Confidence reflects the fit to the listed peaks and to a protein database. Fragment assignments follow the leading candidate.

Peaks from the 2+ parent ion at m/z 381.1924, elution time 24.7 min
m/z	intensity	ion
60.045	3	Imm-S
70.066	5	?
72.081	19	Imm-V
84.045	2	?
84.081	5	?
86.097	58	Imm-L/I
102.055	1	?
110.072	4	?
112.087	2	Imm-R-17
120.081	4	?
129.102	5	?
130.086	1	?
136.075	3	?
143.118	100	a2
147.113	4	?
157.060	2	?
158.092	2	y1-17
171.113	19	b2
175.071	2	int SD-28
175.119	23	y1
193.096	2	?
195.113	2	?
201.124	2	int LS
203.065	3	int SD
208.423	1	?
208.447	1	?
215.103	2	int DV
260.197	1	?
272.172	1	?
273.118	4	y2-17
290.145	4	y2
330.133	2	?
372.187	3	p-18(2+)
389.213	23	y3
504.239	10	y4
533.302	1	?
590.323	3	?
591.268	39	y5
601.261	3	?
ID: GLSDVDR (confidence 99%)
Modified residues: none; Calculated mass: 760.3715 Da; Precursor error: -1.7 ppm; Cleavages seen: 5 of 6; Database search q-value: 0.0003; Protein's organism: Amycolatopsis mediterranei; Neutral mass: 760.370 Da; Order not fixed by the main ion series: G1-L2

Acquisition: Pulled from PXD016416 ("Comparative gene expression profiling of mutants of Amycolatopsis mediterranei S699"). The sample is from Amycolatopsis mediterranei S699. Sample conditions: material: cells. The enzyme used for digestion was trypsin. The mass spectrometer used for acquisition was Q Exactive.